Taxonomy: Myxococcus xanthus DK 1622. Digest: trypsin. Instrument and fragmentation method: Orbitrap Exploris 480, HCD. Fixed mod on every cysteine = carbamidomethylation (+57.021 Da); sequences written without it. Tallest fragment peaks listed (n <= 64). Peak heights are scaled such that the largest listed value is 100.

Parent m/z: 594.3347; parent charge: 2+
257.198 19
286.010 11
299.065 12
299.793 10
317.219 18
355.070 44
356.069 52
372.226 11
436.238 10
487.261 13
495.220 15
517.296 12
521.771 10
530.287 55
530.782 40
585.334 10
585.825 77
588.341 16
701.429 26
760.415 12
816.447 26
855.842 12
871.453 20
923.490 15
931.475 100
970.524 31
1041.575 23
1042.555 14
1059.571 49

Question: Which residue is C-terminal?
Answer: Lysine (K)

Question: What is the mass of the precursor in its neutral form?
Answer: Using (m/z − 1.00728) × 2, the mass is 1186.655 Da.

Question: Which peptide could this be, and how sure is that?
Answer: KKDDLAAEVAK [99%]

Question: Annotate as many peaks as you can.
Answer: 317.219 y3 | 517.296 y5 | 588.341 y6 | 701.429 y7 | 816.447 y8 | 931.475 y9 | 1059.571 y10 | 530.287 y10++ | 257.198 b2 | 372.226 b3 | 871.453 b8 | 436.238 b8++ | 970.524 b9 | 1041.575 b10 | 1042.555 y10-NH3 | 521.771 y10-NH3++ | 585.334 p-H2O++ | 585.825 p-NH3++

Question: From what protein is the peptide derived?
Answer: Elongation factor Ts (tsf, Q1D1I0), residues 202 to 212.

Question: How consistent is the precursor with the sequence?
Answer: Expected m/z 594.3352; deviation -0.8 ppm.

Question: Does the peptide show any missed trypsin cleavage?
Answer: Yes: after K1 and K2 (2 in all).

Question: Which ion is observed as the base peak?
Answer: m/z 931.475 is due to y9, that is, the last 9 residues (DDLAAEVAK), charge 1+.